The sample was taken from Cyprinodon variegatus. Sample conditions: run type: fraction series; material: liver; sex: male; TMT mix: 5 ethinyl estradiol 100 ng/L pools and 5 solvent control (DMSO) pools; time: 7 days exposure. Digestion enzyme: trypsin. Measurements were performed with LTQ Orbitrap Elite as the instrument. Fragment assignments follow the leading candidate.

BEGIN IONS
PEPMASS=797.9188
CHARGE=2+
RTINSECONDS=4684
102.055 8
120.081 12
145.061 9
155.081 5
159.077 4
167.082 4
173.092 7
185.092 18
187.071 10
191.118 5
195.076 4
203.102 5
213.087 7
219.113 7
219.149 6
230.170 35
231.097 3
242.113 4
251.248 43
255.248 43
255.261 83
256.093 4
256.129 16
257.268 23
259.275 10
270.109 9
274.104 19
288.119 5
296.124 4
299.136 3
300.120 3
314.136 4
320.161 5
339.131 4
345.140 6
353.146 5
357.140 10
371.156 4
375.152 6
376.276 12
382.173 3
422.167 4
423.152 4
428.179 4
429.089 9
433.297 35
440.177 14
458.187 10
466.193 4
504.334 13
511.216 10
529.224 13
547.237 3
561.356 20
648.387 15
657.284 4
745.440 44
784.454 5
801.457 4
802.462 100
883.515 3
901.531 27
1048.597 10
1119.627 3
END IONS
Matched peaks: y1 +K[+229.1629] at 376.276, y2 +G at 433.297, y3 +A at 504.334, y4 +G at 561.356, y5 +S at 648.387, y6 +P at 745.440, y7 +G at 802.462, y8 +V at 901.531, y9 +F at 1048.597, y10 +A at 1119.627, b2 +SG at 145.061, b3 +E at 274.104, b4 +T at 375.152, b6 +TA at 547.237, y7-H2O at 784.454, y8-H2O at 883.515, b3-H2O at 256.093, b4-H2O at 357.140, b5-H2O at 458.187, b6-H2O at 529.224, internal GP at 155.081, internal GE-CO at 159.077, internal PS-H2O at 167.082, internal TA at 173.092, internal PS at 185.092, internal GE at 187.071, internal AF-CO at 191.118, internal TT at 203.102, internal ET-H2O at 213.087, internal AF at 219.113, internal ET at 231.097, internal GPS at 242.113, internal GET-H2O at 270.109, internal GET at 288.119, internal GPSG at 299.136, internal TAF at 320.161, imm(E) at 102.055, imm(F) at 120.081, cleaved tag at 230.170
Call: SGETTAFVGPSGAGK[+229.1629], probability 99%
Mass error: +1.8 ppm
Share of listed intensity explained: 62%
Bond coverage: 13 of 14
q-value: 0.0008
Stretches of unproven order: S1-G2